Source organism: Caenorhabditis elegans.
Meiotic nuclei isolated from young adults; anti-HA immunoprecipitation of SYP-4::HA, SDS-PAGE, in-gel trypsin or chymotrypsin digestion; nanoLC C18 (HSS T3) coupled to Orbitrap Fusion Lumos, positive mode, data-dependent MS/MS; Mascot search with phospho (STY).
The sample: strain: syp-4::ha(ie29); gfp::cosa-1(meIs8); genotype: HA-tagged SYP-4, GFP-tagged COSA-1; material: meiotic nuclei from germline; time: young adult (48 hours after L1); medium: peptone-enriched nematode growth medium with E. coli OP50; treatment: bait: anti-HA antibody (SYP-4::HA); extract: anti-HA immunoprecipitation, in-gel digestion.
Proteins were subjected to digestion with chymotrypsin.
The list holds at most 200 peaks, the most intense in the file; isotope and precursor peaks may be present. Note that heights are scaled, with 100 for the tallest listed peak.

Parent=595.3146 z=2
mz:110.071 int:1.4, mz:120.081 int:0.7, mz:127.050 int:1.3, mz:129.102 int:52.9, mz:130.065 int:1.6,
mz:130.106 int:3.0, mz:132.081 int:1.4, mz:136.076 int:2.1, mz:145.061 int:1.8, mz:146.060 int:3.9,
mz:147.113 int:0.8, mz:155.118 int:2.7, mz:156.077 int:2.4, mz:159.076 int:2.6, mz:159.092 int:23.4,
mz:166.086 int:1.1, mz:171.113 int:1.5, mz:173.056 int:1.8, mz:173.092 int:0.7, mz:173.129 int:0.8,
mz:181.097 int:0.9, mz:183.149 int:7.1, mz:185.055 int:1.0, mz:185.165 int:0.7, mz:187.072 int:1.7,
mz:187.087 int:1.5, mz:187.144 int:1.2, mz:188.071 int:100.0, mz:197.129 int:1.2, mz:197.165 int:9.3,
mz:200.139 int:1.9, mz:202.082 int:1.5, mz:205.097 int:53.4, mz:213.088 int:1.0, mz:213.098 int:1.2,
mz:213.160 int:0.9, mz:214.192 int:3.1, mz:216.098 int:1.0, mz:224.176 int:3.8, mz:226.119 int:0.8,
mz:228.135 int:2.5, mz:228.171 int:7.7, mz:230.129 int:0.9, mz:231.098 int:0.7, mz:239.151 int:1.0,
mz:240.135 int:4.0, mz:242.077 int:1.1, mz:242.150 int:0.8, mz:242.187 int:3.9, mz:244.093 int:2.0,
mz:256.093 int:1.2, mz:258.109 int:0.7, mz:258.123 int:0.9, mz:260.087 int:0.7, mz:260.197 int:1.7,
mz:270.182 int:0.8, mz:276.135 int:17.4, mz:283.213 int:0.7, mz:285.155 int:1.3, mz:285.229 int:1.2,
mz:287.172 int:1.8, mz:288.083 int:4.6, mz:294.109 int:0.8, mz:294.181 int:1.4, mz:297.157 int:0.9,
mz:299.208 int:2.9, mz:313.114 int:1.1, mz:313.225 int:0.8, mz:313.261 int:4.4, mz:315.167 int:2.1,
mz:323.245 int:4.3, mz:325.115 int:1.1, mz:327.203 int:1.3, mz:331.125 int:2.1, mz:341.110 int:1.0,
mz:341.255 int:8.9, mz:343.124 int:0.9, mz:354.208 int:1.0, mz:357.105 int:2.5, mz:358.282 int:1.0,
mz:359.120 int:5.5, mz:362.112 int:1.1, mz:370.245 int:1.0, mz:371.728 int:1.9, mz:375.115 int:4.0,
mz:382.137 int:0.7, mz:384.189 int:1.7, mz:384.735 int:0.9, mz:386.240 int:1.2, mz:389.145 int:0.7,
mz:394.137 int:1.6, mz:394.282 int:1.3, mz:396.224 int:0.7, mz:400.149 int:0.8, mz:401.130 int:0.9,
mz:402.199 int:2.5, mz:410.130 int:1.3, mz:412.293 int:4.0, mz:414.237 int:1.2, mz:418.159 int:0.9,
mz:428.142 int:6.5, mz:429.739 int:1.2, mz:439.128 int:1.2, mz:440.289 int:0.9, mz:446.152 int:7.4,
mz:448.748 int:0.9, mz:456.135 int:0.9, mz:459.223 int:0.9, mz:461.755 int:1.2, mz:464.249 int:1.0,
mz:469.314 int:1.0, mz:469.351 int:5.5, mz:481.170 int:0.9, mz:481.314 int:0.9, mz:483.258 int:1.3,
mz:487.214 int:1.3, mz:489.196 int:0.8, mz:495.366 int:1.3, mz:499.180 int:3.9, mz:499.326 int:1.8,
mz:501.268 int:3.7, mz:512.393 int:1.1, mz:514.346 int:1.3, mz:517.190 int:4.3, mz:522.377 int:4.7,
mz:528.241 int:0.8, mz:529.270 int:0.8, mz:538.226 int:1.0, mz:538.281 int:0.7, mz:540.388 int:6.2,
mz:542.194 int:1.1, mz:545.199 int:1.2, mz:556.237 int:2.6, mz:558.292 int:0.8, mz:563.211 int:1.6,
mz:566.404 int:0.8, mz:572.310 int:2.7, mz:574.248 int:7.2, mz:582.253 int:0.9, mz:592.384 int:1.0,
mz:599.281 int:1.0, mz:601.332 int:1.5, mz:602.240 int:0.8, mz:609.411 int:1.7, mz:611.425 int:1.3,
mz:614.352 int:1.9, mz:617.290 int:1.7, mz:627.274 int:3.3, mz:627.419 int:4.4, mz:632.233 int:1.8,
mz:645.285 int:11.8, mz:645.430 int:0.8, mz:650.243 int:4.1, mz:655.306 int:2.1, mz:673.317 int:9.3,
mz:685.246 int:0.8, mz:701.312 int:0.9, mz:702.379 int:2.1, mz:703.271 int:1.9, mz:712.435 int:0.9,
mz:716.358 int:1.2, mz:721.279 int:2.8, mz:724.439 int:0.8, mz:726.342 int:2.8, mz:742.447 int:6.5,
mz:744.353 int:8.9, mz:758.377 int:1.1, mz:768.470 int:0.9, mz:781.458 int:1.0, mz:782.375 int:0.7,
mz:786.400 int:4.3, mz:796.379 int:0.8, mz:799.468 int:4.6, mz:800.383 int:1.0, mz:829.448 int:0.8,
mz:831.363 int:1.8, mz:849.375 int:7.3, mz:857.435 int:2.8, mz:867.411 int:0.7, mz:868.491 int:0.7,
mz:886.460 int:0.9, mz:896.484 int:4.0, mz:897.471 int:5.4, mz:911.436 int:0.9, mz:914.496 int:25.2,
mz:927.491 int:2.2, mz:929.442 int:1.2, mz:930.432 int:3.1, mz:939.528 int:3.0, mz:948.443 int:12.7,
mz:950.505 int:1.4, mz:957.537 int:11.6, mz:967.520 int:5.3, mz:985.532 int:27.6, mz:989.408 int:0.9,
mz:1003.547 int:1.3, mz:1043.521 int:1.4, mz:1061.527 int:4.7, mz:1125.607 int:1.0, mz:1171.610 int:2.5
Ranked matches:
- KIVKASN[+0.9840]GDAW (99%)
Elemental formula: C53H84N14O17
Error: +0.6 ppm
Backbone bonds with an ion: 10 of 10
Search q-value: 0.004
Precursor neutral mass: 1188.615 Da
Peaks accounted for: y_1 (205.10) | b_10 (985.53) | b_9 (914.50) | immonium W (159.09) | y_2 (276.14) | y_9 (948.44) | a_10 (957.54) | b_3 (341.26) | int. VK (228.17) | y_8 (849.38) | b_7 (742.45) | b_5 (540.39) | int. N[+0.9840]GDA (359.12) | b_4 (469.35) | b_9-NH3 (897.47) | b_10-H2O (967.52) | y_10 (1061.53) | b_5-H2O (522.38) | b_8 (799.47) | int. N[+0.9840]GD (288.08) | a_3 (313.26) | b_6 (627.42) | b_3-H2O (323.25) | y_6 (650.24) | int. SN[+0.9840]GD (375.12) | b_9-H2O (896.48) | int. IVKA (412.29) | b_2 (242.19) | b_2-H2O (224.18) | y_9-H2O (930.43) | a_2 (214.19) | int. VKA (299.21) | y_7 (721.28) | int. AS (159.08) | int. KASN[+0.9840] (402.20) | int. ASN[+0.9840]G (331.13) | int. GDA (244.09) | b_7++ (371.73) | int. KA (200.14) | y_7-H2O (703.27) | int. KAS (287.17) | y_8-H2O (831.36) | int. N[+0.9840]G (173.06) | int. N[+0.9840]G-CO (145.06) | y_6-H2O (632.23) | b_6-H2O (609.41) | int. DA (187.07) | y_5 (563.21) | y_1-H2O (187.09) | y_10-H2O (1043.52) | y_5-H2O (545.20) | int. VKAS (386.24) | a_5 (512.39) | int. SN[+0.9840]G-H2O (242.08) | b_8-H2O (781.46) | int. IV (213.16) | b_9-H2O++ (448.75) | y_2-H2O (258.12) | b_7-H2O (724.44) | int. IV-CO (185.17) | int. SN[+0.9840]G (260.09)